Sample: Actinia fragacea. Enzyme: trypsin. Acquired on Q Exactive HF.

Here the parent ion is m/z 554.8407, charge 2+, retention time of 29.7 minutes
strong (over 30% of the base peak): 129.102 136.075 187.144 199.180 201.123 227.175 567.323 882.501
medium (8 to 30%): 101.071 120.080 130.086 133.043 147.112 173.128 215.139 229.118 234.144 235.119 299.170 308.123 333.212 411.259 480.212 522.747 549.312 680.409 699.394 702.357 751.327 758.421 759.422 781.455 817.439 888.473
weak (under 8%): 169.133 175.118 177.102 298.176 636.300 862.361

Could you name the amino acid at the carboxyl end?
Lysine (K)

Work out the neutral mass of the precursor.
1107.667 Da, where the mass equals 2 times (m/z − 1.00728).

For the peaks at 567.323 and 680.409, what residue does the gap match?
The spacing comes out at 113.086. That corresponds to leucine or isoleucine (L/I), residue mass 113.084.

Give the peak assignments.
a2 (199.18); y5 (567.32); y8 (882.50); internal IT-CO (187.14); y1-H2O (129.10); b2 (227.18); y1 (147.11); y7 (781.46); y6 (680.41); internal IT (215.14); y1-NH3 (130.09); y3 (333.21); y5-H2O (549.31); internal PH (235.12); b4-H2O (411.26)

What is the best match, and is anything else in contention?
LITTIPHSVK
Confidence in the match: secure
Also possible: none found